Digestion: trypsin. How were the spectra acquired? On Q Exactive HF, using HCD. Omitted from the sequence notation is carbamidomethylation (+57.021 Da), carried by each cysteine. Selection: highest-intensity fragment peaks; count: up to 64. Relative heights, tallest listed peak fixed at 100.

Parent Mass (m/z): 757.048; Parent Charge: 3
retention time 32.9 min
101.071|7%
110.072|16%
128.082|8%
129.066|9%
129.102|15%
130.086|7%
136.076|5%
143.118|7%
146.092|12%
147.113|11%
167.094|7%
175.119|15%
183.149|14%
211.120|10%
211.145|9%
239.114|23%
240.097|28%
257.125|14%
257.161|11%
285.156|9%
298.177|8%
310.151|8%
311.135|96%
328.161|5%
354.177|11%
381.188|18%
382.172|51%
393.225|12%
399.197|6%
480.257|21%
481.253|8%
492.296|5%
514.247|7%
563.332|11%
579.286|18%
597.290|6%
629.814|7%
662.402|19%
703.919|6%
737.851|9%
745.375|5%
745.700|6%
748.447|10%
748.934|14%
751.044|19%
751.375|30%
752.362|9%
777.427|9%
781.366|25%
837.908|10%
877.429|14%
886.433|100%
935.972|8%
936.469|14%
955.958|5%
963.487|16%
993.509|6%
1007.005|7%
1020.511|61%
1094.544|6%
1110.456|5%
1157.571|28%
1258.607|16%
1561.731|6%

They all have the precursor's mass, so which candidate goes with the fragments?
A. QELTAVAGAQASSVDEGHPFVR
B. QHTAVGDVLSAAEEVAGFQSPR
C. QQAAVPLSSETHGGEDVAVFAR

C fits best.

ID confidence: 99%
Labelled peaks: y17++ at 886.433 | b3-NH3+ at 311.135 | y10+ at 1020.511 | b4-NH3+ at 382.172 | p-NH3+++ at 751.375 | y11+ at 1157.571 | b2-NH3+ at 240.097 | y15++ at 781.366 | b2-H2O+ at 239.114 | b5-H2O+ at 480.257 | p-H2O+++ at 751.044 | y6+ at 662.402 | y11++ at 579.286 | b4-H2O+ at 381.188 | y9+ at 963.487 | y12+ at 1258.607 | H immonium at 110.072 | y1+ at 175.119 | y17-H2O++ at 877.429 | y18++ isotope at 936.469 | b2+ at 257.125 | internal PL-CO at 183.149 | y3+ at 393.225 | y5+ at 563.332 | y16++ at 837.908 | internal PL at 211.145 | y7+ at 777.427 | y14++ at 737.851 | internal PLS at 298.177 | b3-H2O+ at 310.151 | y18++ at 935.972 | y12++ at 629.814 | a1+ at 101.071 | internal PLSSE at 514.247 | y20++ at 1007.005 | b10-H2O+ at 993.509 | y15+ at 1561.731 | b4+ at 399.197 | b11-H2O+ at 1094.544 | b3+ at 328.161 | y4+ at 492.296